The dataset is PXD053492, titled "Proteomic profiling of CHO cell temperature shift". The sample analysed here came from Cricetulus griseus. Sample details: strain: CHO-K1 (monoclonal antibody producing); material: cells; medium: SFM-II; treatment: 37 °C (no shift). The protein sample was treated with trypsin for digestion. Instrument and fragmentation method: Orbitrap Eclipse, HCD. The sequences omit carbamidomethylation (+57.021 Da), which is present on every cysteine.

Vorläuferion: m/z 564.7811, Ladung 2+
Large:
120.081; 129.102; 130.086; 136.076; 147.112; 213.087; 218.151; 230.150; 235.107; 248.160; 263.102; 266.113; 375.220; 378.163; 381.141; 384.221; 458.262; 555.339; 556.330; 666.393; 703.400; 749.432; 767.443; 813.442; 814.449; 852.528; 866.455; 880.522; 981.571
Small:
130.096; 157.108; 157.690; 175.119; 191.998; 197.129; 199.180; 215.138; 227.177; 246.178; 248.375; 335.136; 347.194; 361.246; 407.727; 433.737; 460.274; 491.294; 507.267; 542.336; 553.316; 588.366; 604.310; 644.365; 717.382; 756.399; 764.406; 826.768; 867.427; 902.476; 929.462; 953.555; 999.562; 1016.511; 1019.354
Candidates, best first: {"DFYDKIEAK": "99%"}
Modifications: none; Elemental formula: C52H77N11O17; Calculated mass: 1127.5499 Da; Bonds covered: 8 of 8; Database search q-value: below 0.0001; Species: Cricetulus griseus; Order not fixed by the main ion series: none
Fragment assignments: 120.081 (immonium F) | 129.102 (y1-H2O) | 130.086 (y1-NH3) | 136.076 (immonium Y) | 147.112 (y1) | 218.151 (y2) | 235.107 (a2) | 263.102 (b2) | 347.194 (y3) | 433.737 (y7(2+)) | 460.274 (y4) | 507.267 (y8(2+)) | 588.366 (y5) | 703.400 (y6) | 866.455 (y7)
Likely also present: RPELGITLTK [z=2] - 248.160 (y2) | 361.246 (y3) | 666.393 (b6) | 767.443 (b7) | 880.522 (b8) | 981.571 (b9)